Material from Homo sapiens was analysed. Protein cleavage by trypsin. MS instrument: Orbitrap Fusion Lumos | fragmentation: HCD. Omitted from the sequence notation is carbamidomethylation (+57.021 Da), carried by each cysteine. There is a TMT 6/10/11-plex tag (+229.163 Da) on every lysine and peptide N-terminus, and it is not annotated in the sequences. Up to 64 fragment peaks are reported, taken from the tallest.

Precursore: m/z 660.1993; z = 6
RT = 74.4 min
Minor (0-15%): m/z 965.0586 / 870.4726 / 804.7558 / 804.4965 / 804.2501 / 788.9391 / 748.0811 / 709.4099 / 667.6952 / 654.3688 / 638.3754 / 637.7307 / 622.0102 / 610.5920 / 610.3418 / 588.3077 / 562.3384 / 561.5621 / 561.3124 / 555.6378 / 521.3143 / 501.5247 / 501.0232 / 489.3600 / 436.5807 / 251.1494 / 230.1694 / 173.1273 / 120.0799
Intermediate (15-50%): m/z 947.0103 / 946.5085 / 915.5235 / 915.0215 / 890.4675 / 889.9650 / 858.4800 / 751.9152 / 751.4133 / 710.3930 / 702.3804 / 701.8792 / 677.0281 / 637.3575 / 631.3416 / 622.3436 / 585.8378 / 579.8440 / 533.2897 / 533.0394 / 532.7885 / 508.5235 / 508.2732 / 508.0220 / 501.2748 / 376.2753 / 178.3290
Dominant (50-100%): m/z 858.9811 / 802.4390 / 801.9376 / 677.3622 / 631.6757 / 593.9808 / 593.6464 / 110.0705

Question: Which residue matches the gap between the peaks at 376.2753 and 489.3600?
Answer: The peaks are 113.0847 apart, matching leucine or isoleucine (L/I) with residue mass 113.0841.

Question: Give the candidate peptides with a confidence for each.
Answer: GKPNWEHLNEDLHVLITVEDAQNRAEIK, near certain, 99%

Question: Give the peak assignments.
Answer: 376.28 [y1]; 489.36 [y2]; 579.84 [y8(2+)]; 637.36 [y9(2+)]; 701.88 [y10(2+)]; 751.41 [y11(2+)]; 501.27 [y11(3+)]; 801.94 [y12(2+)]; 858.48 [y13(2+)]; 915.02 [y14(2+)]; 521.31 [b5(2+)]; 585.84 [b6(2+)]; 654.37 [b7(2+)]; 436.58 [b7(3+)]; 889.97 [b11(2+)]; 593.65 [b11(3+)]; 946.51 [b12(2+)]; 631.34 [b12(3+)]; 677.03 [b13(3+)]; 110.07 [imm H]; 230.17 [cleaved tag]; 593.98 [b11(3+)+i]; 631.68 [b12(3+)+i]; 677.36 [b13(3+)+i]; 702.38 [y10(2+)+i]; 751.92 [y11(2+)+i]; 802.44 [y12(2+)+i]; 858.98 [y13(2+)+i]; 890.47 [b11(2+)+i]; 915.52 [y14(2+)+i]; 947.01 [b12(2+)+i]

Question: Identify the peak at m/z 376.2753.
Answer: m/z 376.2753 corresponds to y1, i.e. the last residue (K), charge 1+.

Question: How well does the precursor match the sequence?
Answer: The deviation from the calculated m/z of 660.1993 is -0.1 ppm.